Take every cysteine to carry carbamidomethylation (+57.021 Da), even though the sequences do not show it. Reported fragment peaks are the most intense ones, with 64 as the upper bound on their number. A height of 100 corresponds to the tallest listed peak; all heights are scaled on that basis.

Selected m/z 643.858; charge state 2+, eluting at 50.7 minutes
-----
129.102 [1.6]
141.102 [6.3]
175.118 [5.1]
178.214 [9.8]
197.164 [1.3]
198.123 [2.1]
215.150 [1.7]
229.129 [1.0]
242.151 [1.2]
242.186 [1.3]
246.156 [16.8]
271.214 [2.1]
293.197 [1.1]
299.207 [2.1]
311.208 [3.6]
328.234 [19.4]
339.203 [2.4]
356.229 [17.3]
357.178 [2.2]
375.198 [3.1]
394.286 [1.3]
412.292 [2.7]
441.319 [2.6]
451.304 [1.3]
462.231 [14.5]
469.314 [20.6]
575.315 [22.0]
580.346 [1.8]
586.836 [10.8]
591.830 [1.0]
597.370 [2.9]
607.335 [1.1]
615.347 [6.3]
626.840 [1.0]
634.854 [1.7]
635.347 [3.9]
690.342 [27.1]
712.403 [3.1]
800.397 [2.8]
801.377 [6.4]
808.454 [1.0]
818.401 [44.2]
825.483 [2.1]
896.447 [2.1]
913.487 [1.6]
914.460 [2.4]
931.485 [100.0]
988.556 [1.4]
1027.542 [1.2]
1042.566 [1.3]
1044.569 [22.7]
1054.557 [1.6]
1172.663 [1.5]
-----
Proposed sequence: K[+114.0429]LLQDISEAR
Estimated probability: 99%
PTMs: a diglycine remnant of ubiquitin on K1
Molecular formula: C54H95N17O19
Calculated monoisotopic mass: 1285.6990 Da
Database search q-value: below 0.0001
Measured neutral mass: 1285.701 Da
Residues the ladder does not order: none
Peak labels: y1 175.12 | y2 246.16 | y3 375.20 | y4 462.23 | y5 575.32 | y6 690.34 | y7 818.40 | y8 931.49 | y9 1044.57 | b2 356.23 | b3 469.31 | b4 597.37 | b5 712.40 | b6 825.48 | y2-NH3 229.13 | y7-H2O 800.40 | y7-NH3 801.38 | y8-NH3 914.46 | y9-NH3 1027.54 | b2-NH3 339.20 | b3-H2O 451.30 | b4-NH3 580.35 | b6-NH3 808.45 | a1 215.15 | a2 328.23 | a3 441.32 | parent-H2O++ 634.85 | parent-NH3++ 635.35 | int. LQ 242.15 | int. LQD 357.18

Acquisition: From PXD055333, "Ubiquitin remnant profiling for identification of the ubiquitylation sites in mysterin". Organism: Homo sapiens. Sample conditions: strain: HEK293T; material: cells; genotype: mysterin RZ finger mutant (H4509A) overexpression; extract: K-ε-GG ubiquitin remnant peptide enrichment. Protease used: trypsin. Instrument: Orbitrap Fusion Lumos (fragmentation by HCD).